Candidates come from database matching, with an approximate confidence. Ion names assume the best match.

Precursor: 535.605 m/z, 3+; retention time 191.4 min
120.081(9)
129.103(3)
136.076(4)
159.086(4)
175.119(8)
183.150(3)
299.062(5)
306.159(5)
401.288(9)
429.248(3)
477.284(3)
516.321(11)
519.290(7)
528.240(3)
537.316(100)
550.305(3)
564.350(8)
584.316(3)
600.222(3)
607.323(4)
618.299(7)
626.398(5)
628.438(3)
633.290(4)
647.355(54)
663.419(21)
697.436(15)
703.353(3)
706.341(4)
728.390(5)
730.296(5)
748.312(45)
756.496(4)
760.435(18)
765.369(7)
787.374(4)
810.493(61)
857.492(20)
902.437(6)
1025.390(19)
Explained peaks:
y_1: 175.12
y_3: 401.29
y_7 2+: 429.25
y_4: 516.32
b_6-H2O: 528.24
b_7: 633.29
y_5: 647.36
b_8-H2O: 730.30
b_8: 748.31
y_6: 760.44
y_7: 857.49
Peptide matches:
#1 KADGSSSDPLMDLLR (confidence 0.99)
Elemental formula: C66H113N19O25S
Calculated monoisotopic mass: 1603.7876 Da
Explained intensity: 35%
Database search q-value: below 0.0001
Observed mass: 1603.793 Da
Stretches of unproven order: K1-S7

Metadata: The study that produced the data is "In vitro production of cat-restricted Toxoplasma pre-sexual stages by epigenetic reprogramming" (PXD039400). The study's record names Homo sapiens and Toxoplasma gondii RH. Sample details: strain: RH AP2XII-1 mAID / AP2XI-2 mAID; material: infected human foreskin fibroblast cells; genotype: AP2XII-1 and AP2XI-2 conditional double knockdown (auxin-inducible degron); treatment: indole-3-acetic acid (AP2 depletion); time: 48 h; medium: DMEM with 10% fetal bovine serum. Digestion protease: trypsin. Measured on Q Exactive HF.